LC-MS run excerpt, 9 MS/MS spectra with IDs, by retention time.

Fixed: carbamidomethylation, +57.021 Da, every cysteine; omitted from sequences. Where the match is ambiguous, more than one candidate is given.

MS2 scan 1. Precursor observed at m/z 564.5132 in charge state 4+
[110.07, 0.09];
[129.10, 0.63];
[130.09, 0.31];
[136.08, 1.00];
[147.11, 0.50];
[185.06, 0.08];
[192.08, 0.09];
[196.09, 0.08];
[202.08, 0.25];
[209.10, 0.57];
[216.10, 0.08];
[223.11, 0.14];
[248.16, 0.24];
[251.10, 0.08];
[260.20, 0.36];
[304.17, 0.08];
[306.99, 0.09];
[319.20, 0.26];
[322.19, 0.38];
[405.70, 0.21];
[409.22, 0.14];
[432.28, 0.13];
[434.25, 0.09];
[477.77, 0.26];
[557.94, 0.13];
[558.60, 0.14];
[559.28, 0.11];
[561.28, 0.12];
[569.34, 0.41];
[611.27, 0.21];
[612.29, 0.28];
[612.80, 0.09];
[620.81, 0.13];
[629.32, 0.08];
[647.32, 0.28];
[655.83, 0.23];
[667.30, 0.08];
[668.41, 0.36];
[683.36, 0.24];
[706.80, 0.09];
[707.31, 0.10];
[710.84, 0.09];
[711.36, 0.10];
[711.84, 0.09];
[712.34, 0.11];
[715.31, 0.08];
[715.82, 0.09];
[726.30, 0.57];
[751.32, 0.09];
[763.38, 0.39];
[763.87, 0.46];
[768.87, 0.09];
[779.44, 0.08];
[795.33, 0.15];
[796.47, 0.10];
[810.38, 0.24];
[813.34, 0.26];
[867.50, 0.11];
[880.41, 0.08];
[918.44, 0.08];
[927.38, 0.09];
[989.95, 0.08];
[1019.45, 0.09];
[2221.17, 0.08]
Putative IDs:
1) AHLSSDDSNSNGDSAQVHIATK as its M+1 isotope - probable
Modified residues: none
Calculated mass: 2253.0258 Da
Peaks accounted for: 110.07 is imm. H; 129.10 is y1-H2O; 130.09 is y1-NH3; 147.11 is y1; 202.08 is internal-SN; 209.10 is b2; 248.16 is y2; 304.17 is b3-H2O; 319.20 is y3; 322.19 is b3; 409.22 is b4; 432.28 is y4; 434.25 is y8^2+; 477.77 is y9^2+; 569.34 is y5; 611.27 is b6; 620.81 is y12^2+; 655.83 is y13-NH3^2+; 668.41 is y6; 712.34 is y14-H2O^2+; 726.30 is b7; 779.44 is y7-NH3; 795.33 is b8-H2O; 796.47 is y7; 813.34 is b8; 867.50 is y8; 927.38 is b9

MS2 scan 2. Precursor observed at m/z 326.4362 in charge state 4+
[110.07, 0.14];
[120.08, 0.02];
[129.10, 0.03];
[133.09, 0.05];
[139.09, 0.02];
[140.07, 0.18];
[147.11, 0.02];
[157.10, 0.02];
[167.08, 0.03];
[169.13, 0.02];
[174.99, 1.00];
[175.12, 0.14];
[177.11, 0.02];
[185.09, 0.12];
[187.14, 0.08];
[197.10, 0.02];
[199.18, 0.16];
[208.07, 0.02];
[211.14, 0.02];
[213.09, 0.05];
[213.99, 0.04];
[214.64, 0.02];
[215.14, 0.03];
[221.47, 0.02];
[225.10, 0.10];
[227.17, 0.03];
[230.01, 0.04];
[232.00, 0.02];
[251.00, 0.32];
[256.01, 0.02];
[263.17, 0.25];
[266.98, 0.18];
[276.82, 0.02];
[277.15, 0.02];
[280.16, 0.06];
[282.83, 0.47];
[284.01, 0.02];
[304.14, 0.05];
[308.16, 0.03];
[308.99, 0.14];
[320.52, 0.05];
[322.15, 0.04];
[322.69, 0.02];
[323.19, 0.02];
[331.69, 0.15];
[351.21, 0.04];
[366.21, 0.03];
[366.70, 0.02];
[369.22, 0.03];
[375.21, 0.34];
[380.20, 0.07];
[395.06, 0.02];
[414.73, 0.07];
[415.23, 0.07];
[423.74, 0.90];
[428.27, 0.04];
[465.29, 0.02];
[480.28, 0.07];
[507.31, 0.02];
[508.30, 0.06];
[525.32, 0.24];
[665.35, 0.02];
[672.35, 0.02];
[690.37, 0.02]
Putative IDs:
1) ETLLPSHPPRR - secure
Modified residues: none
Calculated mass: 1301.7204 Da
Precursor mass error: -3.6 ppm
Peaks accounted for: 110.07 is imm. H; 157.10 is internal-PS-CO; 167.08 is internal-PS-H2O; 175.12 is y1; 185.09 is internal-PS; 187.14 is internal-TL-CO; 197.10 is internal-SH-CO; 199.18 is internal-LL-CO; 211.14 is internal-LP; 213.09 is b2-H2O; 214.64 is y3^2+; 215.14 is internal-TL; 221.47 is y5^3+; 225.10 is internal-SH; 227.17 is internal-LL; 263.17 is y4^2+; 282.83 is y7^3+; 304.14 is internal-PSH-H2O; 320.52 is y8^3+; 322.15 is internal-PSH; 323.19 is y5-NH3^2+; 331.69 is y5^2+; 351.21 is internal-PPR; 366.21 is y6-H2O^2+; 366.70 is y6-NH3^2+; 375.21 is y6^2+; 414.73 is y7-H2O^2+; 415.23 is y7-NH3^2+; 423.74 is y7^2+; 428.27 is y3; 480.28 is y8^2+; 507.31 is y4-H2O; 508.30 is y4-NH3; 525.32 is y4; 672.35 is internal-PSHPPR

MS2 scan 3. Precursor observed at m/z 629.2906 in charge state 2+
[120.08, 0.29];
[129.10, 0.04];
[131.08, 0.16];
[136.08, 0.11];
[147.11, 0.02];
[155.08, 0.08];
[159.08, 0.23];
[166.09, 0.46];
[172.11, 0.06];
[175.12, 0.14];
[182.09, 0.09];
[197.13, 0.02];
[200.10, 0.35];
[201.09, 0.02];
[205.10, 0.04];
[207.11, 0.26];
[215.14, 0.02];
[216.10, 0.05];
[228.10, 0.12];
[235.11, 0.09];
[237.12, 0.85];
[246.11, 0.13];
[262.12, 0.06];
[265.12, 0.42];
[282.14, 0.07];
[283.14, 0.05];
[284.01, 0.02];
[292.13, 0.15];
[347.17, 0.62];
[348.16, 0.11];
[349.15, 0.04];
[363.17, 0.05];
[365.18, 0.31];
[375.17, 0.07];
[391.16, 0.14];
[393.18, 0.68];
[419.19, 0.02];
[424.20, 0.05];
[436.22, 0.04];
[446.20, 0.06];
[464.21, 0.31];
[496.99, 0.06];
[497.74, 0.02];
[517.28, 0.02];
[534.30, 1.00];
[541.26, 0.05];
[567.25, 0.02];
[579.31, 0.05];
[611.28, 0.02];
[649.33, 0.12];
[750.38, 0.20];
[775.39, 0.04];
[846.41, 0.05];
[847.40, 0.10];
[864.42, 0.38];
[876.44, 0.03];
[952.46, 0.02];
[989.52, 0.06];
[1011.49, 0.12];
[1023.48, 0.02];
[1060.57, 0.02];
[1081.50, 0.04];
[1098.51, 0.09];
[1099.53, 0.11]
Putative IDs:
1) SASFNTDPYVR as its M+1 isotope - probable
Modified residues: none
Calculated mass: 1255.5833 Da
Peaks accounted for: 120.08 is imm. F; 131.08 is a2; 136.08 is imm. Y; 159.08 is b2; 175.12 is y1; 207.11 is internal-SF-CO; 216.10 is internal-NT; 228.10 is b3-H2O; 235.11 is internal-SF; 246.11 is b3; 262.12 is internal-FN; 349.15 is internal-SFN; 363.17 is internal-FNT; 365.18 is a4; 375.17 is b4-H2O; 393.18 is b4; 424.20 is y7-NH3^2+; 497.74 is y8-NH3^2+; 517.28 is y4-NH3; 534.30 is y4; 541.26 is y9-NH3^2+; 649.33 is y5; 750.38 is y6; 846.41 is y7-H2O; 847.40 is y7-NH3; 864.42 is y7; 1011.49 is y8; 1081.50 is y9-NH3; 1098.51 is y9

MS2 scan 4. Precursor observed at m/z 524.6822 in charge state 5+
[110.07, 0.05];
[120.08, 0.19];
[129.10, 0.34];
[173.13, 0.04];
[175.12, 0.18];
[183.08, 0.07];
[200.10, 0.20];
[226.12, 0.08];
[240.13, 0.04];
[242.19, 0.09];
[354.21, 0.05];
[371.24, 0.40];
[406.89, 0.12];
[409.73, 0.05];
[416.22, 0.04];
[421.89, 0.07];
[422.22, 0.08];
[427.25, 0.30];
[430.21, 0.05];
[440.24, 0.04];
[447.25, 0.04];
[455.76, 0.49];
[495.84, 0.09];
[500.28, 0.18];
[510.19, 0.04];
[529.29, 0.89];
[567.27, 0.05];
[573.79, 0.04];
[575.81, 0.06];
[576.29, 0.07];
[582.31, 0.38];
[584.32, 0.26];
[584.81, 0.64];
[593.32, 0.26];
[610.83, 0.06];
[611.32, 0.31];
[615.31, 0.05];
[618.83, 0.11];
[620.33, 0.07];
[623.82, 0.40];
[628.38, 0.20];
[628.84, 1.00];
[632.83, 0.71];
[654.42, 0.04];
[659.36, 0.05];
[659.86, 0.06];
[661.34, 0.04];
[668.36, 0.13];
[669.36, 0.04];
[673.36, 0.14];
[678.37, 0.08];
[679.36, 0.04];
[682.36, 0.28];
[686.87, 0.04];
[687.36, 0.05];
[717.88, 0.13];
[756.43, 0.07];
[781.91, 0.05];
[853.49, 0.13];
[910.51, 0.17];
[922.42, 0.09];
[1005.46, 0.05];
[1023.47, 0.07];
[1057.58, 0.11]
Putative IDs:
1) LKEGLIHEQDTVAQFGPQKEPVR - secure
Modified residues: none
Calculated mass: 2618.3816 Da
Precursor mass error: -2.7 ppm
Peaks accounted for: 110.07 is imm. H; 120.08 is imm. F; 175.12 is y1; 200.10 is internal-AQ; 226.12 is internal-PQ; 242.19 is b2; 354.21 is y3-NH3; 371.24 is y3; 422.22 is b11^3+; 427.25 is y7^2+; 430.21 is internal-QFGP; 447.25 is y8-NH3^2+; 455.76 is y8^2+; 500.28 is y4; 510.19 is internal-HEQD; 529.29 is y9^2+; 573.79 is b10-NH3^2+; 582.31 is b10^2+; 584.32 is y10-H2O^2+; 584.81 is y10-NH3^2+; 593.32 is y10^2+; 620.33 is y11-NH3^2+; 623.82 is b11-H2O^2+; 628.38 is y5; 628.84 is y11^2+; 632.83 is b11^2+; 654.42 is b6; 673.36 is b12-H2O^2+; 678.37 is y12^2+; 682.36 is b12^2+; 717.88 is b13^2+; 756.43 is y6; 781.91 is b14^2+; 853.49 is y7; 910.51 is y8; 1057.58 is y9

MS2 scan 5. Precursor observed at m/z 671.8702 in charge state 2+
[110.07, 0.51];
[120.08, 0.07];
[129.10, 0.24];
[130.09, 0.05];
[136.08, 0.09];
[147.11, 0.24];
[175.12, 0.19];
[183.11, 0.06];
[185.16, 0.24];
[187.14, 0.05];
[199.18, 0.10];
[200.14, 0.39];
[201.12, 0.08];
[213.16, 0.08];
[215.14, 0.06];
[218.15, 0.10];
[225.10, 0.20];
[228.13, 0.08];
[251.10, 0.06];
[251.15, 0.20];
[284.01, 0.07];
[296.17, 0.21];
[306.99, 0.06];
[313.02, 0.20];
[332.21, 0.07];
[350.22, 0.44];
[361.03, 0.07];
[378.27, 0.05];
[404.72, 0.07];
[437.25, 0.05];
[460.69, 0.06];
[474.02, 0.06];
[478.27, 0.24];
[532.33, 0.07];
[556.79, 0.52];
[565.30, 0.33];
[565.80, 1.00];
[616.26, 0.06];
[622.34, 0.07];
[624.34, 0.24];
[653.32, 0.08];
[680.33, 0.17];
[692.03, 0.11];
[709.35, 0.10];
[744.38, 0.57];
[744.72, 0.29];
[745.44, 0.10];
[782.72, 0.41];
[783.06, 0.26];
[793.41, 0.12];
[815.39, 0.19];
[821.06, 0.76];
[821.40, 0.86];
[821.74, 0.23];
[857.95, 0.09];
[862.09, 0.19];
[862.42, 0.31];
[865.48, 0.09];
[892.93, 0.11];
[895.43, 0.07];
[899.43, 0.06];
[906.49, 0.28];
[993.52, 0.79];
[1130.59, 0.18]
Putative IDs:
1) VIHSILN[Deamidated]SPYAK - secure
Modified residues: deamidation on N7
Calculated mass: 1341.7293 Da
Precursor mass error: -2.5 ppm
Peaks accounted for: 110.07 is imm. H; 129.10 is y1-H2O; 130.09 is y1-NH3; 136.08 is imm. Y; 147.11 is y1; 185.16 is a2; 200.14 is y2-H2O; 201.12 is y2-NH3; 213.16 is b2; 218.15 is y2; 225.10 is internal-HS; 251.15 is internal-IH; 332.21 is b6^2+; 350.22 is b3; 437.25 is b4; 478.27 is y4; 532.33 is b5-H2O; 556.79 is y10-H2O^2+; 565.30 is y5; 565.80 is y10^2+; 622.34 is y11^2+; 680.33 is y6; 793.41 is y7; 865.48 is b8; 906.49 is y8; 993.52 is y9; 1130.59 is y10

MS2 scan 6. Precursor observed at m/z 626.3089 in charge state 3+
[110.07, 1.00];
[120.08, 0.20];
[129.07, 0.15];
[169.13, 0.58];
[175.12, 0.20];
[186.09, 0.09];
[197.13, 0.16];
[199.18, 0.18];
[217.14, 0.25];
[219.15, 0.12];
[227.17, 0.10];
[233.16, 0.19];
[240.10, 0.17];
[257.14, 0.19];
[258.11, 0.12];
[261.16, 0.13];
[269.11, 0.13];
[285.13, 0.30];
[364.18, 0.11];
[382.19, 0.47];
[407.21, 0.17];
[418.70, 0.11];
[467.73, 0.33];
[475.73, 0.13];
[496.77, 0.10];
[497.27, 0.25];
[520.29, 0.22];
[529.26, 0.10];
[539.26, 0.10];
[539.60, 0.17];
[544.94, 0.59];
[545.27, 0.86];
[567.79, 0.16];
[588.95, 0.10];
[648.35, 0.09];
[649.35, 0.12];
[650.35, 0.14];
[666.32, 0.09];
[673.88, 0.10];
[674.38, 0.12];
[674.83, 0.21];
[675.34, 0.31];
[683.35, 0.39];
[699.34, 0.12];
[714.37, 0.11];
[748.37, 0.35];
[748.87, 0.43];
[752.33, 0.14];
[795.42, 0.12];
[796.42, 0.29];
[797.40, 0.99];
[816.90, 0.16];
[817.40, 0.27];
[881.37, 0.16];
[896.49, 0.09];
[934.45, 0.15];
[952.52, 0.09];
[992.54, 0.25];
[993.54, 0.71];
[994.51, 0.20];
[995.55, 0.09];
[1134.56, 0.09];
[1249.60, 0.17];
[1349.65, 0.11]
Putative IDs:
1) LMHFVN[Deamidated]SLHNYIMTR - secure
Modified residues: deamidation on N6
Calculated mass: 1875.9124 Da
Precursor mass error: -4.0 ppm
Peaks accounted for: 110.07 is imm. H; 120.08 is imm. F; 175.12 is y1; 217.14 is a2; 364.18 is b3-H2O; 382.19 is b3; 407.21 is y3; 467.73 is y7^2+; 520.29 is y4; 529.26 is b4; 544.94 is y13^3+; 545.27 is y13^3+ 13C; 567.79 is y9^2+; 666.32 is y5-NH3; 674.83 is y11^2+; 675.34 is y11^2+ 13C; 683.35 is y5; 748.37 is y12^2+; 748.87 is y12^2+ 13C; 797.40 is y6; 816.90 is y13^2+; 817.40 is y13^2+ 13C; 934.45 is y7; 1134.56 is y9; 1249.60 is y10

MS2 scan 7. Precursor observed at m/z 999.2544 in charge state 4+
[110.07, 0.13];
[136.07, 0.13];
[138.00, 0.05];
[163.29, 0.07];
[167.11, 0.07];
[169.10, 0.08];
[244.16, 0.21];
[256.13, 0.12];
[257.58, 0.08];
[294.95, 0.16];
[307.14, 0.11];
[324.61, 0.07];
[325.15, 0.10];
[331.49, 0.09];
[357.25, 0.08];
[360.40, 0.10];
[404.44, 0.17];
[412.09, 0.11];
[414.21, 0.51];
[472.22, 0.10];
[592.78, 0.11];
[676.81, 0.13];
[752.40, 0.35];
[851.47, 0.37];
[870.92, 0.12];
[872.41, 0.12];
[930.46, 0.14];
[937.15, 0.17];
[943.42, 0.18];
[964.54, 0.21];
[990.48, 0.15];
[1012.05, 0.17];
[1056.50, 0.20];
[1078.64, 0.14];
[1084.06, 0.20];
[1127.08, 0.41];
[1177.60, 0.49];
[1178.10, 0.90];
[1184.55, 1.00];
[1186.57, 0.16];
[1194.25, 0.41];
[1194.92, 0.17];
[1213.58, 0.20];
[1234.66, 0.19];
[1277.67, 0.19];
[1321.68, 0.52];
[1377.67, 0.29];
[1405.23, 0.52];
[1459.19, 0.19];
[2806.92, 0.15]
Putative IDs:
1) LYHPDSTELQPASSLTSGSPERAEAQYLLVSNGHLPK as its M+1 isotope - probable
Modified residues: none
Calculated mass: 3991.9916 Da
Peaks accounted for: 110.07 is imm. H; 136.07 is imm. Y; 169.10 is internal-PA; 244.16 is y2; 256.13 is internal-PAS; 357.25 is y3; 414.21 is b3; 472.22 is b8^2+; 592.78 is b10^2+; 676.81 is b12^2+; 752.40 is y7; 851.47 is y8; 870.92 is b16^2+; 937.15 is y27^3+; 943.42 is b8; 964.54 is y9; 1056.50 is b9; 1127.08 is y21^2+; 1177.60 is y22^2+; 1178.10 is y22^2+ 13C; 1184.55 is b10; 1277.67 is y24^2+; 1405.23 is y27^2+

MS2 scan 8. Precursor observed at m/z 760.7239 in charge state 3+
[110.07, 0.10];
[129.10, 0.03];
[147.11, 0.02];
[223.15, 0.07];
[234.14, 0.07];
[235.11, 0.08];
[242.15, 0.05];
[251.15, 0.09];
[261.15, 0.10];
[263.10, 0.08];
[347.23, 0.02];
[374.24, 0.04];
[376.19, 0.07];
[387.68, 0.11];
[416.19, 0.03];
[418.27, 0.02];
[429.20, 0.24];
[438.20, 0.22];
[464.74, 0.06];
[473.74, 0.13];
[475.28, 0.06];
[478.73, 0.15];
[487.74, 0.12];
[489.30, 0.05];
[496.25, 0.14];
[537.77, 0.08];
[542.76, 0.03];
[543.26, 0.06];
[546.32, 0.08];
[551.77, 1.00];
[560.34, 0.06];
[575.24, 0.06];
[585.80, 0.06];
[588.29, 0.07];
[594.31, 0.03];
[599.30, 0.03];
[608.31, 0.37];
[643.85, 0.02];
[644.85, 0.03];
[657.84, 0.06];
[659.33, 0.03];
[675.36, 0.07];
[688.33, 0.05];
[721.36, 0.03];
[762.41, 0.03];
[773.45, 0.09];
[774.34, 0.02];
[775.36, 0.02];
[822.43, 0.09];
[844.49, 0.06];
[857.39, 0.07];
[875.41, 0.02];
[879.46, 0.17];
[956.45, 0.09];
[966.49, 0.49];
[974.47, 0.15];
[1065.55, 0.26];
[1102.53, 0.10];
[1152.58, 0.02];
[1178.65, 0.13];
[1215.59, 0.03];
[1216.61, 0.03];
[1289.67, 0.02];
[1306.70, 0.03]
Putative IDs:
1) HLAEHADTVQLVSGFEATINK - secure
Modified residues: none
Calculated mass: 2279.1546 Da
Precursor mass error: -2.1 ppm
Peaks accounted for: 110.07 is imm. H; 129.10 is y1-H2O; 147.11 is y1; 223.15 is a2; 242.15 is internal-QL; 251.15 is b2; 261.15 is y2; 374.24 is y3; 387.68 is b7^2+; 429.20 is b8-H2O^2+; 438.20 is b8^2+; 475.28 is y4; 478.73 is b9-H2O^2+; 487.74 is b9^2+; 542.76 is b10-H2O^2+; 546.32 is y5; 551.77 is b10^2+; 588.29 is b5; 599.30 is b11-H2O^2+; 608.31 is b11^2+; 644.85 is y12-H2O^2+; 657.84 is b12^2+; 659.33 is b6; 675.36 is y6; 721.36 is b14-NH3^2+; 774.34 is b7; 822.43 is y7; 857.39 is b8-H2O; 875.41 is b8; 879.46 is y8; 956.45 is b9-H2O; 966.49 is y9; 974.47 is b9; 1065.55 is y10; 1102.53 is b10; 1178.65 is y11; 1289.67 is y12-NH3; 1306.70 is y12

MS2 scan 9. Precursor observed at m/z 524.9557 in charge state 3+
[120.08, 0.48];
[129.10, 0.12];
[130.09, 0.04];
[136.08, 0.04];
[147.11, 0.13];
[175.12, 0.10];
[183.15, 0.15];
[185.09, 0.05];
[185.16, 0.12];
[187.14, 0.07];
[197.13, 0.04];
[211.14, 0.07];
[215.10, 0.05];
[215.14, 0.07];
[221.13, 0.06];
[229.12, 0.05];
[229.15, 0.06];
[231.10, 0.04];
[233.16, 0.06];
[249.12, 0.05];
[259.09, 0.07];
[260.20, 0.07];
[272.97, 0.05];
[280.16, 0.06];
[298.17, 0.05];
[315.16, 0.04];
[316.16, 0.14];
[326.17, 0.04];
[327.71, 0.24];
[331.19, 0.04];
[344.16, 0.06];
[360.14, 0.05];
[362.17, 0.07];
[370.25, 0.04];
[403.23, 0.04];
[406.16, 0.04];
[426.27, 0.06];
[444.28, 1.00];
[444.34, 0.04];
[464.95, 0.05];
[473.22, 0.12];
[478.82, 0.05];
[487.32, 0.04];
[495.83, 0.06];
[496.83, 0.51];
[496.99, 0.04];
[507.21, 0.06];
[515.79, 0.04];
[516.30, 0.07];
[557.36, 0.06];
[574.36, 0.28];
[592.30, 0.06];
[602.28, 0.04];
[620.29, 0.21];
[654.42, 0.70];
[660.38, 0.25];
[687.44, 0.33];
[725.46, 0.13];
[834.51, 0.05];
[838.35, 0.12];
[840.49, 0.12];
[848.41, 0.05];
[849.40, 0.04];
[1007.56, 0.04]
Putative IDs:
1) LTEEFLN[Deamidated]APLPSIK - secure
Modified residues: deamidation on N7
Calculated mass: 1571.8447 Da
Precursor mass error: +0.4 ppm
Peaks accounted for: 120.08 is imm. F; 129.10 is y1-H2O; 130.09 is y1-NH3; 147.11 is y1; 183.15 is internal-PL-CO; 185.09 is internal-PS; 187.14 is a2; 197.13 is b2-H2O; 211.14 is internal-PL; 215.14 is b2; 229.12 is internal-LN[Deamidated]; 231.10 is internal-TE; 259.09 is internal-EE; 260.20 is y2; 280.16 is internal-LPS-H2O; 298.17 is internal-LPS; 326.17 is b3-H2O; 327.71 is y6^2+; 360.14 is internal-TEE; 406.16 is internal-EEF; 426.27 is y4-H2O; 444.28 is y4; 473.22 is b4; 507.21 is internal-TEEF; 557.36 is y5; 592.30 is a5; 602.28 is b5-H2O; 620.29 is b5; 654.42 is y6; 725.46 is y7; 840.49 is y8; 848.41 is b7

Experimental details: Sample: Homo sapiens. Protease: trypsin. Fragmented by HCD.